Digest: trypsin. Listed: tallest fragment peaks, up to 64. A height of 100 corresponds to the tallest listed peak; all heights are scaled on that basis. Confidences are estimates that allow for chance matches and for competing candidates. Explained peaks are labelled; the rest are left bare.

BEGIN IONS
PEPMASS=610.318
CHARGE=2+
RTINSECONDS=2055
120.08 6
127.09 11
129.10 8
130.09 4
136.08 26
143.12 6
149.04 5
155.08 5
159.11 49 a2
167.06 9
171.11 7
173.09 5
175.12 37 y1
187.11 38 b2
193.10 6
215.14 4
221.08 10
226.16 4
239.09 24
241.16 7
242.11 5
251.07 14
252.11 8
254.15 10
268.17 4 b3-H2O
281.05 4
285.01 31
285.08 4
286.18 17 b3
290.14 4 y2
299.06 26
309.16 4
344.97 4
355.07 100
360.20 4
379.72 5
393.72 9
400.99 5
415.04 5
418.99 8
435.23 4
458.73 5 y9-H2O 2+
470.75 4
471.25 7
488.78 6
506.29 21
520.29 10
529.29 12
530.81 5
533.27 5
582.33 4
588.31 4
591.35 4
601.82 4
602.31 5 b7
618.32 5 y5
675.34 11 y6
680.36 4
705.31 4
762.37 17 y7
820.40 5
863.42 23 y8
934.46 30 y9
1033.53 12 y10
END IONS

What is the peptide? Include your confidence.
SVVATSGNITDR (confidence 99%)

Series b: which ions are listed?
b2, b3 and b7.